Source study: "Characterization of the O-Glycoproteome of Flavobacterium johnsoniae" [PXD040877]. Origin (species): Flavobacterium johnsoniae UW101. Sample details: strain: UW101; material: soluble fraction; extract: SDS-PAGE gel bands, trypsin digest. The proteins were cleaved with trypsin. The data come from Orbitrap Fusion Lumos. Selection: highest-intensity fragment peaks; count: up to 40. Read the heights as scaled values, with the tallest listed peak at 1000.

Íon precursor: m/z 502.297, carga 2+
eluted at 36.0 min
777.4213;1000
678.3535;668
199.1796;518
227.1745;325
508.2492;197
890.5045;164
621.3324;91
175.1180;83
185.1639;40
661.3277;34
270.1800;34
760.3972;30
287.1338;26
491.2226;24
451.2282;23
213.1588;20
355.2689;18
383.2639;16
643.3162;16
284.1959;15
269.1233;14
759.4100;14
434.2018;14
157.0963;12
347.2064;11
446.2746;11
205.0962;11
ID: ILVGLGFER
Reliability: firm, 99%
Modified residues: none
Elemental formula: C47H78N12O12
Monoisotopic mass: 1002.5862 Da
Protein: Probable ATP-binding protein YbiT (Fjoh_0106, A5FNS7)
Protein positions: 146-154
Taxon: Flavobacterium johnsoniae
Peak labels:
157.0963,internal VG
175.1180,y1+
185.1639,internal LV-CO
199.1796,a2+
205.0962,internal GF
213.1588,internal LV
227.1745,b2+
270.1800,internal LVG
287.1338,y2-NH3+
355.2689,a4+
383.2639,b4+
434.2018,y3-NH3+
451.2282,y3+
491.2226,y4-NH3+
508.2492,y4+
621.3324,y5+
661.3277,y6-NH3+
678.3535,y6+
759.4100,y7-H2O+
760.3972,y7-NH3+
777.4213,y7+
890.5045,y8+